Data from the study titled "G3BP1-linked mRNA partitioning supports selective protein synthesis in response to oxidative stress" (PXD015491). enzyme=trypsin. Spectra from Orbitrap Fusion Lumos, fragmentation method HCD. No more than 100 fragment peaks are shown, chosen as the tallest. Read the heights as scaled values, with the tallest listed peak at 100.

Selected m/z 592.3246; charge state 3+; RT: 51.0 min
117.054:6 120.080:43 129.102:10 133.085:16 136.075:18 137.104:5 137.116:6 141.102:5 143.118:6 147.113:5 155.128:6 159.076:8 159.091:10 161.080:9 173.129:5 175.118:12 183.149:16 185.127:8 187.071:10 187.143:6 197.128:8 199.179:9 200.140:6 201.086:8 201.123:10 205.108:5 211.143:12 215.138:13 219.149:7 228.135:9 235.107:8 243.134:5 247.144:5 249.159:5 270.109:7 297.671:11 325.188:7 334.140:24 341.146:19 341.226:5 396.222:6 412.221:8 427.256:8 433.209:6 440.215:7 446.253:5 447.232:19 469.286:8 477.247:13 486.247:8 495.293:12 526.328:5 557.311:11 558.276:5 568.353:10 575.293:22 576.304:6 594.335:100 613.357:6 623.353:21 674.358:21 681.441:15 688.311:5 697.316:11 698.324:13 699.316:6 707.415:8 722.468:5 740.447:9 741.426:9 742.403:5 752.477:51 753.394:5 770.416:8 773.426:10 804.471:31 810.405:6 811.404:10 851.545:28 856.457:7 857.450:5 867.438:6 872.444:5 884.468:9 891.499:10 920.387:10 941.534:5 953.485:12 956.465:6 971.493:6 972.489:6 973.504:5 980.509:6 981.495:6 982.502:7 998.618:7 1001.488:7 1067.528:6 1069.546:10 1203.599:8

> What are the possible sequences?
APLNVQFNSPLPGDAVK[Label:13C(6)15N(2)]
Probability correct: 99%

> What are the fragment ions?
y6+ 594.335, Imm-F 120.080, y8+ 804.471, b6+ 623.353, internal PGDA 341.146, b5+ 495.293, b9-H2O+ 953.485, y6++ 297.671, y9+ 891.499, b8+ 884.468, b7+ 770.416, y7+ 707.415, internal NSPL 412.221, internal PGDAV 440.215, internal PLN 325.188, internal PGD 270.109, b8-NH3+ 867.438, b9+ iso1 972.489, y1+ 155.128, b9+ 971.493, y1-H2O+ 137.116, b4+ 396.222, y9++ 446.253, a2+ 141.102, b7-NH3+ 753.394